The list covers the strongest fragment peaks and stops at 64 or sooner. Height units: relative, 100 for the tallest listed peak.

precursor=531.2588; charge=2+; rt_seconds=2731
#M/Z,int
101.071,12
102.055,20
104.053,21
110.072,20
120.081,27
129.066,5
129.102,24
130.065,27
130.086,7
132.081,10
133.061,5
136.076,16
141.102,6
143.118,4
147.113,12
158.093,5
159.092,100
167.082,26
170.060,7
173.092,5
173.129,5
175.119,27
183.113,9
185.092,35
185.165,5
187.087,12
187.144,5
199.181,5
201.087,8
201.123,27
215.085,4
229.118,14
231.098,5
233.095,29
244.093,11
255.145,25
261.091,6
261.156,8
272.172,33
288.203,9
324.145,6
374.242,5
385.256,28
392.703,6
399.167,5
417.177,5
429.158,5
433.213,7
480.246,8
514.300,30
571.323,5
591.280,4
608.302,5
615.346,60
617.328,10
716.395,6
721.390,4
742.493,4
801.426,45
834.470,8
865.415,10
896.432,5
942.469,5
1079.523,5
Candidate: EMWTELPR
Certainty: 99%
Other candidates: -
Modified residues: none
Precursor mass error: +1.8 ppm
Backbone bonds with an ion: 6 of 7
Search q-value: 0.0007
Organism: Drosophila melanogaster
Residues the ladder does not order: E1-M2
What each peak is:
  102.055 a1
  104.053 immonium M
  158.093 y1-NH3
  159.092 immonium W
  175.119 y1
  231.098 int. TE
  233.095 a2
  255.145 y2-NH3
  261.091 b2
  272.172 y2
  385.256 y3
  392.703 y6-NH3++
  399.167 int. WTE-H2O
  417.177 int. WTE
  429.158 b3-H2O
  514.300 y4
  615.346 y5
  801.426 y6

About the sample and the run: Species of origin: Drosophila melanogaster. Ovaries from about 100 w1118 flies lysed in RIPA buffer, Nxf3 immunoprecipitated with an antibody on protein A/G magnetic beads, trypsin-digested on beads, analysed on a Q Exactive HF and searched with SequestHT in Proteome Discoverer 2.2. The sample: strain: w1118; material: ovary; genotype: wild type (control); time: 3-5 days old; treatment: Nxf3 immunoprecipitation; extract: anti-Nxf3 immunoprecipitate, on-bead trypsin digest. Cleavage enzyme: trypsin. Note that the data were acquired on Q Exactive HF with HCD fragmentation.